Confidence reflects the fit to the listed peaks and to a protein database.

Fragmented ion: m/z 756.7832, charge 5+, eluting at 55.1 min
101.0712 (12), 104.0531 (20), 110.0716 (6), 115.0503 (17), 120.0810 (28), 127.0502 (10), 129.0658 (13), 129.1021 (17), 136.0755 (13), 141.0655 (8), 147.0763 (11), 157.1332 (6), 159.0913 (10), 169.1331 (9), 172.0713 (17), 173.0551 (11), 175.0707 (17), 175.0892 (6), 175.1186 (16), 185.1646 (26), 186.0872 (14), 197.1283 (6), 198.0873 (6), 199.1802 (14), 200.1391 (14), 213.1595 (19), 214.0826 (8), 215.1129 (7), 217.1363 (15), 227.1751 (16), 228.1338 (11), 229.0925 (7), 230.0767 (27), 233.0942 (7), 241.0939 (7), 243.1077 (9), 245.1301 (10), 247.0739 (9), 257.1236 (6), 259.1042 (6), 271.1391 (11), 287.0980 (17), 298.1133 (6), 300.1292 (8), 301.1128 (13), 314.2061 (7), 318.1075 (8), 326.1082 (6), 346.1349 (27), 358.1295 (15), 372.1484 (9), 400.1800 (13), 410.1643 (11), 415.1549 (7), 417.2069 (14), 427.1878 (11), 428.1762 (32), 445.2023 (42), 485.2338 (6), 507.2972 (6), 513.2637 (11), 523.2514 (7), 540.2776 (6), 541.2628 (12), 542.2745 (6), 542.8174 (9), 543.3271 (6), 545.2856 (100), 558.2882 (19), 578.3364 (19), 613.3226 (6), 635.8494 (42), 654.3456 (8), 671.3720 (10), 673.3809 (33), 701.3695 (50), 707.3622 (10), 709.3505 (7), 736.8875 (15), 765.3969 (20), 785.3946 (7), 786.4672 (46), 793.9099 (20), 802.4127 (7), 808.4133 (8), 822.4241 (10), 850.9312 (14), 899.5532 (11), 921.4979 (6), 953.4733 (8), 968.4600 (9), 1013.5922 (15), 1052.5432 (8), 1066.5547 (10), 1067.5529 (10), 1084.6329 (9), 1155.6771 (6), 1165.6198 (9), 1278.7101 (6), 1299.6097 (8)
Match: SSGNVILMIDEIHTLVGAGGDGGGGAMDAANILKPAMAR
P(correct): 99%
Elemental formula: C159H267N47O53S3 | Mass error: -0.2 ppm | Explained intensity: 73% | Bonds covered: 21 of 38 | Neutral mass: 3778.880 Da
Fragment ions:
m/z 101.07: int(GA-CO)
m/z 104.05: imm(M)
m/z 110.07: imm(H)
m/z 115.05: int(GG)
m/z 129.07: int(GA)
m/z 147.08: a2
m/z 172.07: int(GN)
m/z 173.06: int(GD)
m/z 175.07: b2
m/z 175.12: y1
m/z 185.16: int(VI-CO)
m/z 186.09: int(AN)
m/z 199.18: int(IL-CO)
m/z 200.14: int(NI-CO)
m/z 213.16: int(VI)
m/z 214.08: b3-H2O
m/z 217.14: int(LM-CO)
m/z 227.18: int(IL)
m/z 228.13: int(NI)
m/z 229.09: int(GGGG)
m/z 230.08: int(GGD)
m/z 241.09: int(SGN-H2O)
m/z 243.11: int(GAGG)
m/z 245.13: int(LM)
m/z 247.07: int(MD)
m/z 257.12: int(AAN)
m/z 259.10: int(SGN)
m/z 271.14: int(GNV)
m/z 287.10: int(GGDG)
m/z 301.11: int(AGGD)
m/z 314.21: int(TLV)
m/z 346.13: b4
m/z 372.15: int(DAAN)
m/z 417.21: a5
m/z 428.18: b5-NH3
m/z 445.20: b5
m/z 507.30: y9²⁺
m/z 540.28: b6-H2O
m/z 541.26: b6-NH3
m/z 542.82: y10²⁺
m/z 545.29: y5
m/z 558.29: b6
m/z 578.34: y11²⁺
m/z 635.85: y12²⁺
m/z 654.35: b7-NH3
m/z 671.37: b7
m/z 673.38: y6
m/z 701.37: y13²⁺
m/z 736.89: y14²⁺
m/z 765.40: y15²⁺
m/z 786.47: y7
m/z 793.91: y16²⁺
m/z 802.41: b8
m/z 822.42: y17²⁺
m/z 850.93: y18²⁺
m/z 899.55: y8
m/z 1013.59: y9
m/z 1084.63: y10

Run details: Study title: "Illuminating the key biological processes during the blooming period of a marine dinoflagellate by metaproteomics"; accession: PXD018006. The sample was obtained from Prorocentrum donghaiense. Sample conditions: material: cells (field phytoplankton); setting: coastal sea, dinoflagellate bloom area; extract: tryptic peptides, high-pH reversed-phase fraction. The digestion used trypsin. The fragmentation method was HCD, and the measurements were made on Q Exactive HF.